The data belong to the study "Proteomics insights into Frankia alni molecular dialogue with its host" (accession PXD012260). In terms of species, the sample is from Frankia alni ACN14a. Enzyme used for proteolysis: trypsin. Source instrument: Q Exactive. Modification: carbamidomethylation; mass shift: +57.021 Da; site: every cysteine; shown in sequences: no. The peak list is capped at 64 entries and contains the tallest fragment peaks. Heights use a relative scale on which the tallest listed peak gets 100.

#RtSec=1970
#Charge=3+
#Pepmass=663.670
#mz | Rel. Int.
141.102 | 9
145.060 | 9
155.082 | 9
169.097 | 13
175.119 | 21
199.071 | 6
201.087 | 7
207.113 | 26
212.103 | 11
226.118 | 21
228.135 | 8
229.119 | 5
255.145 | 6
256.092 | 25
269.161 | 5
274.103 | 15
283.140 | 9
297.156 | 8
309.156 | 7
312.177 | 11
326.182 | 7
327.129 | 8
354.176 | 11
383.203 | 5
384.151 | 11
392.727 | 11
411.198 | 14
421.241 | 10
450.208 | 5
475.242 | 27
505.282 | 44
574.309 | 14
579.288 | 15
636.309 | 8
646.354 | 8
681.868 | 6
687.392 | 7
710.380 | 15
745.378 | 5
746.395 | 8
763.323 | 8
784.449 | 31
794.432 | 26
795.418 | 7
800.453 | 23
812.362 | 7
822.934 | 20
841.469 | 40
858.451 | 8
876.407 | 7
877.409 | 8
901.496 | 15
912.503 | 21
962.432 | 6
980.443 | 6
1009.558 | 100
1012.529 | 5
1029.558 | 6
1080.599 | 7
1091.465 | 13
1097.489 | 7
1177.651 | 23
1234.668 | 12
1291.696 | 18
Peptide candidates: {"GSEAGPAGAGGPAPAGPLVYHR": "very high, 99%"}
PTMs: none | Calculated monoisotopic mass: 1987.9864 Da | Share of listed intensity explained: 76% | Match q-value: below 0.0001 | Source protein: Branched-chain amino acid aminotransferase (FRAAL4661, Q0RGT3) | Observed mass: 1987.988 Da | Stretches of unproven order: G1-S2, P6-A7
Labelled peaks:
mz,ion
141.102,internal PA-CO
145.060,b2
155.082,internal GP
169.097,internal PA
175.119,y1
201.087,internal EA
212.103,internal GGP
226.118,internal AGP
256.092,b3-H2O
274.103,b3
283.140,internal GPAG
297.156,internal AGPA
312.177,y2
327.129,b4-H2O
354.176,internal PAGAG
384.151,b5-H2O
392.727,y6++
411.198,internal PAGAGG
421.241,y7++
475.242,y3
505.282,y9++
574.309,y4
646.354,y13++
681.868,y14++
687.392,y5
710.380,y15++
784.449,y6
794.432,y17++
812.362,b11
822.934,y18++
841.469,y7
858.451,y19++
912.503,y8
962.432,b13-H2O
980.443,b13
1009.558,y9
1080.599,y10
1177.651,y11
1234.668,y12
1291.696,y13